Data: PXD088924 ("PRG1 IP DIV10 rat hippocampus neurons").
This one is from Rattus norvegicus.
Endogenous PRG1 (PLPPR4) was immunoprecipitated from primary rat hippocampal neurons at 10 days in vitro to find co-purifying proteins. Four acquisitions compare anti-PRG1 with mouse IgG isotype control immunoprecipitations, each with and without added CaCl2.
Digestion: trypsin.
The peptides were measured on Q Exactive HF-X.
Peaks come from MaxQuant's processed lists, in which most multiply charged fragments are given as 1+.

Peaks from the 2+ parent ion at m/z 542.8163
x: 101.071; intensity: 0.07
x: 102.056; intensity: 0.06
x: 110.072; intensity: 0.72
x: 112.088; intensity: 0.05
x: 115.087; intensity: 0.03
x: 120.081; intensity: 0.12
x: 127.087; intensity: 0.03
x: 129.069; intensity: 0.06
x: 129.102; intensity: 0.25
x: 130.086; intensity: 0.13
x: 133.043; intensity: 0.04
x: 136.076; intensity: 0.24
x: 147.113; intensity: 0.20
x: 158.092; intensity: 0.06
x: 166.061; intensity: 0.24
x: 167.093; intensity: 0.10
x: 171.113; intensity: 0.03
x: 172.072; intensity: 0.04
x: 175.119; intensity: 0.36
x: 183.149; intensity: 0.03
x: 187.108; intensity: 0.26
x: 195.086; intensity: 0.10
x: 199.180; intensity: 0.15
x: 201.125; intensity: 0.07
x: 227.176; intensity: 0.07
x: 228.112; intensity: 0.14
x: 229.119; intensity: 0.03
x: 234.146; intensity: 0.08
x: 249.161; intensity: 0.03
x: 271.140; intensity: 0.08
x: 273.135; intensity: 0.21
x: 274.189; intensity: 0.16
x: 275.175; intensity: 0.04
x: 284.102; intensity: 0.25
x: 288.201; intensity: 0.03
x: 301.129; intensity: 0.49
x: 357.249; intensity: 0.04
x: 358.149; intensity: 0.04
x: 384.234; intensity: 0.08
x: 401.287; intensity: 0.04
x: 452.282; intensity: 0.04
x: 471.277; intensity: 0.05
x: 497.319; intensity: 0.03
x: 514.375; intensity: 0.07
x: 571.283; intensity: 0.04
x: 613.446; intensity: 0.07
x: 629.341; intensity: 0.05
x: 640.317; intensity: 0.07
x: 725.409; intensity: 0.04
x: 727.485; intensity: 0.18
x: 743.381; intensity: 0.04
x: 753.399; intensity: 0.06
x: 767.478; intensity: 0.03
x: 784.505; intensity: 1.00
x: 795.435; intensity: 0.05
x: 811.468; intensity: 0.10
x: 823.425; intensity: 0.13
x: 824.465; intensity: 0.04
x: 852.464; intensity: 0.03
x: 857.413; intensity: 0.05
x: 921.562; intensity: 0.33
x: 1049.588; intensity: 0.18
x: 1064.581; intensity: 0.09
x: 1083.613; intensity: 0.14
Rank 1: YHGNVILLR
Confidence: 0.99
Runners-up: nothing close
Monoisotopic mass: 1083.6189 Da
Mass error: -0.8 ppm
Explained intensity: 54%
Bond coverage: 8 of 8
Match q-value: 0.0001
Source protein: Fatty acid synthase (Fasn, P12785)
Position in protein: 2433-2441
Measured neutral mass: 1083.618 Da
Identified fragments: imm. H = 110.072 | imm. R-NH3 = 112.088 | imm. Y = 136.076 | y1-NH3 = 158.092 | int HG-CO = 167.093 | int GN = 172.072 | y1 = 175.119 | int HG = 195.086 | int IL-CO = 199.180 | int IL = 227.176 | int GNV = 271.140 | a2 = 273.135 | y2 = 288.201 | b2 = 301.129 | b3 = 358.149 | y3 = 401.287 | y4 = 514.375 | y5 = 613.446 | y6 = 727.485 | y7-NH3 = 767.478 | y7 = 784.505 | y8 = 921.562